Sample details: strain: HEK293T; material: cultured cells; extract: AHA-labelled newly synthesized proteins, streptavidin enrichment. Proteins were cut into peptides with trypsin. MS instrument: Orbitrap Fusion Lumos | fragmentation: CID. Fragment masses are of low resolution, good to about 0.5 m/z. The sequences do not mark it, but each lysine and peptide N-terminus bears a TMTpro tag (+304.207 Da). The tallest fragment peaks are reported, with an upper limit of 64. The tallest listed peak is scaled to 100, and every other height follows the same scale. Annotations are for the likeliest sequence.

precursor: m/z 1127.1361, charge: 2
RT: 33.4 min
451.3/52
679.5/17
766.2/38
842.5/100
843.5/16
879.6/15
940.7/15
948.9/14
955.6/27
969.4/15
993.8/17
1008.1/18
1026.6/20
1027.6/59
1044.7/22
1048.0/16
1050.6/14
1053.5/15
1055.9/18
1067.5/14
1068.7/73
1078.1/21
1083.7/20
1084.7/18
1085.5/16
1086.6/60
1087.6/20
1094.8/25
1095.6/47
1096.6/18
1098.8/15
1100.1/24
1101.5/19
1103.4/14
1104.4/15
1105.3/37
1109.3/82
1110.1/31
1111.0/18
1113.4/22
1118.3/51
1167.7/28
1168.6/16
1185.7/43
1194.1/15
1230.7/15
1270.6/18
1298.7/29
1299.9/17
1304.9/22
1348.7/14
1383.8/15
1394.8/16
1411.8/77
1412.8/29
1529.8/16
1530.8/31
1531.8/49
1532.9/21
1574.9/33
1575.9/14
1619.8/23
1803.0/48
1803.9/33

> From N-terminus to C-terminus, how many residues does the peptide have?
A total of 14 residues.

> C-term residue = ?
The residue is lysine (K).

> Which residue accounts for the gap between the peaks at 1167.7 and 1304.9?
gap=137.2; residue=histidine (H); residue mass=137.1

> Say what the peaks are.
451.3 y1 | 679.5 y3 | 842.5 y4 | 843.5 y4 iso1 | 955.6 y5 | 1068.7 y6 | 1086.6 b7 | 1087.6 b7 iso1 | 1118.3 prec-18(2+) | 1167.7 y7 | 1185.7 b8 | 1298.7 b9 | 1304.9 y8 | 1383.8 a10 | 1394.8 b10-17 | 1411.8 b10 | 1412.8 b10 iso1 | 1532.9 y10 | 1574.9 b11 | 1575.9 b11 iso1 | 1803.0 b13 | 1803.9 b13 iso1

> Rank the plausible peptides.
TEVSNNHVLIYLDK - 0.99

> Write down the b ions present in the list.
b7, b8, b9, b10, b11 and b13.

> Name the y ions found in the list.
y1, y3, y4, y5, y6, y7, y8 and y10.